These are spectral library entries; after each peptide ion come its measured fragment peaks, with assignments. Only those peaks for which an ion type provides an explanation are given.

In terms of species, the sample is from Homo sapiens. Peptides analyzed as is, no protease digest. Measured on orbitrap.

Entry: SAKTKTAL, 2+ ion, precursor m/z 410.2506
60.045 0.05 (a1)
74.061 0.02 (imm. T)
84.081 0.19 (imm. K-NH3)
86.097 0.21 (imm. L/I)
131.082 0.26 (a2)
132.102 0.13 (y1)
159.077 0.13 (b2)
203.139 0.08 (y2)
335.698 0.04 (b7-H2O^2+)
388.219 0.03 (b4)
516.315 0.02 (b5)
533.329 0.16 (y5)
644.400 0.11 (y6-NH3)
661.425 0.29 (y6)
688.398 0.13 (b7)
732.461 0.11 (y7)
819.494 1.00 (p)
Confidence: near certain

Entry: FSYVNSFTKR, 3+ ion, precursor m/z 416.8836
120.081 1.00 (imm. F)
136.076 0.47 (imm. Y)
175.120 0.06 (y1)
207.113 0.15 (a2)
214.119 0.01 (int. VN)
223.108 0.20 (int. SY-CO)
235.109 0.03 (b2)
235.144 0.14 (int. YV-CO)
251.103 0.14 (int. SY)
263.140 0.02 (int. YV)
404.263 0.03 (y3)
507.773 0.01 (y8^2+)
551.290 0.05 (y9^2+)
551.332 0.05 (y4)
638.364 0.15 (y5)
734.393 0.01 (y6-H2O)
735.382 0.04 (y6-NH3)
752.406 0.54 (y6)
834.453 0.02 (y7-NH3)
851.475 0.37 (y7)
Confidence: near certain

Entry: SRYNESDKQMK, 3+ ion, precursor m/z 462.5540
101.071 0.07 (imm. Q)
102.056 0.43 (imm. E)
104.054 0.07 (imm. M)
129.102 1.00 (y1-H2O)
130.087 0.41 (y1-NH3)
136.076 0.14 (imm. Y)
147.113 0.32 (y1)
368.688 0.10 (y6^2+)
389.184 0.12 (y3-NH3)
406.213 0.12 (y3)
456.551 0.11 (p-H2O^3+)
456.883 0.37 (p-NH3^3+)
521.248 0.92 (b4)
554.757 0.16 (b9^2+)
649.335 0.17 (y5)
650.288 0.50 (b5)
719.303 0.50 (b6-H2O)
736.366 0.15 (y6)
852.348 0.54 (b7)
980.448 0.16 (b8)
1090.490 0.67 (b9-H2O)
Confidence: near certain